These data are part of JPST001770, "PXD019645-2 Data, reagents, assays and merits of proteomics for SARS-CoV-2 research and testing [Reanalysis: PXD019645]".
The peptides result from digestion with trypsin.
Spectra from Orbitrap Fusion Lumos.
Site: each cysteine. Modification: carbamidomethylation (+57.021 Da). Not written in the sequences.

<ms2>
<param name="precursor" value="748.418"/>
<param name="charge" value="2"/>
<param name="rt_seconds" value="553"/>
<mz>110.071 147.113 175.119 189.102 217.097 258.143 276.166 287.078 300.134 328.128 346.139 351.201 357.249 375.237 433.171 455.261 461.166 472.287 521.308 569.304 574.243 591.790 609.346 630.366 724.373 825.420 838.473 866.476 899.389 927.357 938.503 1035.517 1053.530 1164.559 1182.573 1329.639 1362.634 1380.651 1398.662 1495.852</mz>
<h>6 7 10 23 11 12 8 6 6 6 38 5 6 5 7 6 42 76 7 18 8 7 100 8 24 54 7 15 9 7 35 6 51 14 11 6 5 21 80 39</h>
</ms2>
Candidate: LRPSDPTVPLMAAK
Confidence in the match: uncertain
Identified fragments: 569.304: b5+, 866.476: b8+, 630.366: y6+, 147.113: y1+, 838.473: a8+, 455.261: y9-H2O++